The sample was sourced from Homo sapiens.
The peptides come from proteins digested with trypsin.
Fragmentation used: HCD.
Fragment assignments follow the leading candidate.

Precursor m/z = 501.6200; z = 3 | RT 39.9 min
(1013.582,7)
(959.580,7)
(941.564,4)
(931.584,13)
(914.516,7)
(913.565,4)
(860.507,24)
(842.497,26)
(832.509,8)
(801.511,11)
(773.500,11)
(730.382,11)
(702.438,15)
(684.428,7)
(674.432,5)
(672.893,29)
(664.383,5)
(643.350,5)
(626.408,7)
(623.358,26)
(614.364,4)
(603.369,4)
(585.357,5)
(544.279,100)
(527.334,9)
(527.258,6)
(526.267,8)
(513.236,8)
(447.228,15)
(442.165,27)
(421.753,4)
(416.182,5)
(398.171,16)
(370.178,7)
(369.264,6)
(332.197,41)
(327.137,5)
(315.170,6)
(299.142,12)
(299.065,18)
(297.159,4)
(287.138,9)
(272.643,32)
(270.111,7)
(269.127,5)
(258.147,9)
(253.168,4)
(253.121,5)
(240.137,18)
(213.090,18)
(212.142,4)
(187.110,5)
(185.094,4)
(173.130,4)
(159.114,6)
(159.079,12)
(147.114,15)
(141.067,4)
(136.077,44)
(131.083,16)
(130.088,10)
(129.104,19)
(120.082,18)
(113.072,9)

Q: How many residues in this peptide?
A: 14 amino acid residues.

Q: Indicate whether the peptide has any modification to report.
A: No, nothing to report.

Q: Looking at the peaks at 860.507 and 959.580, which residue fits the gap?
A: Between the peaks lies a gap of 99.073, matching valine (V), for which the residue mass is 99.068.

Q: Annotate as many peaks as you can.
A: 147.114 -> y1+ +K | 332.197 -> y3+ +GQ | 447.228 -> y4+ +D | 544.279 -> y5+ +P | 272.643 -> y5++ | 643.350 -> y6+ +V | 730.382 -> y7+ +S | 623.358 -> y11++ | 672.893 -> y12++ +V | 159.079 -> b2+ +GT | 258.147 -> b3+ +V | 527.334 -> b5+ +IR | 626.408 -> b6+ +V | 860.507 -> b8+ +FS | 959.580 -> b9+ +V | 129.104 -> y1-H2O+ | 130.088 -> y1-NH3+ | 315.170 -> y3-NH3+ | 526.267 -> y5-H2O+ | 527.258 -> y5-NH3+ | 664.383 -> y12-NH3++ | 141.067 -> b2-H2O+ | 240.137 -> b3-H2O+ | 842.497 -> b8-H2O+ | 421.753 -> b8-H2O++ | 941.564 -> b9-H2O+ | 131.083 -> a2+ | 832.509 -> a8+ | 931.584 -> a9+ | 159.114 -> internal SV-CO | 185.094 -> internal PD-CO | 187.110 -> internal SV | 213.090 -> internal PD | 270.111 -> internal PDG | 369.264 -> internal VIR | 398.171 -> internal PDGQ | 120.082 -> Imm-F

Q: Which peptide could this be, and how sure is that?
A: GTVIRVFSVPDGQK
Reliability: 0.99

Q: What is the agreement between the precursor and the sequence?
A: We calculate m/z 501.6157, so the error is +8.6 ppm.

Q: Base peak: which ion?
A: It is y5+ at m/z 544.279: the last 5 residues (PDGQK), charge 1+.